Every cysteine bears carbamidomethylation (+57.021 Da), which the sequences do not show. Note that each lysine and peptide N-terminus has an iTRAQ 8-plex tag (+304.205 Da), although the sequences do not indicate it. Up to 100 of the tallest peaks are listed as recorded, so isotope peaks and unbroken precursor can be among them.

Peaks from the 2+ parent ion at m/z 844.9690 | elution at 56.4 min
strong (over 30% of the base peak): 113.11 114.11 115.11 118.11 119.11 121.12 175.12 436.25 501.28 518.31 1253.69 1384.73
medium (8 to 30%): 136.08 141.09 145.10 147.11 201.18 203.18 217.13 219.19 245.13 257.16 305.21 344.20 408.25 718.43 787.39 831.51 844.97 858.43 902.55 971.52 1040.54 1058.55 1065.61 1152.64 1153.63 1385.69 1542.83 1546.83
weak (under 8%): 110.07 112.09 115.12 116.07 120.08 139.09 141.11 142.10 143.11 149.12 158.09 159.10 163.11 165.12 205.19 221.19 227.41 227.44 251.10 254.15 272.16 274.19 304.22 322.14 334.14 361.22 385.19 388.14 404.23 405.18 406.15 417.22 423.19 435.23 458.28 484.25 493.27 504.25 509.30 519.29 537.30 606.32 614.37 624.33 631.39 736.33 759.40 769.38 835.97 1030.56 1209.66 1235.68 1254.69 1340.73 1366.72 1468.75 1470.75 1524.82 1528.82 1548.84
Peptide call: MTSYALSIPFVR, 99%
Modifications: only the fixed ones; Chemical formula: C71[13C]7H125N18[15N]O20S; Bond coverage: 10 of 11; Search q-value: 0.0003; Taxon: Capra hircus; Precursor neutral mass: 1687.923 Da
Annotation: [(175.12, "y1"), (274.19, "y2"), (518.31, "y4"), (631.39, "y5"), (718.43, "y6"), (831.51, "y7"), (902.55, "y8"), (1065.61, "y9"), (1152.64, "y10"), (1253.69, "y11"), (436.25, "b1"), (537.30, "b2"), (624.33, "b3"), (787.39, "b4"), (858.43, "b5"), (971.52, "b6"), (1058.55, "b7"), (158.09, "y1-NH3"), (257.16, "y2-NH3"), (404.23, "y3-NH3"), (501.28, "y4-NH3"), (614.37, "y5-NH3"), (1235.68, "y11-H2O"), (519.29, "b2-H2O"), (606.32, "b3-H2O"), (769.38, "b4-H2O"), (1040.54, "b7-H2O"), (408.25, "a1"), (509.30, "a2"), (759.40, "a4"), (1030.56, "a7"), (835.97, "precursor-H2O 2+"), (844.97, "precursor 2+"), (217.13, "internal PF-CO"), (245.13, "internal PF"), (251.10, "internal SY"), (254.15, "internal ALS-H2O"), (272.16, "internal ALS"), (322.14, "internal SYA"), (344.20, "internal PFV"), (423.19, "internal TSYA"), (435.23, "internal SYAL"), (112.09, "immonium R-NH3"), (136.08, "immonium Y"), (113.11, "reporter ion"), (114.11, "reporter ion"), (115.11, "reporter ion"), (115.12, "reporter ion"), (118.11, "reporter ion"), (119.11, "reporter ion"), (121.12, "reporter ion"), (1153.63, "y10 isotope"), (1254.69, "y11 isotope")]

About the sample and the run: Species: Capra hircus. Sample details: strain: Anhui white goat; material: ovary; itraq mix: prepubertal and pubertal ovaries. The digesting enzyme was trypsin. The measurements were made on Q Exactive HF.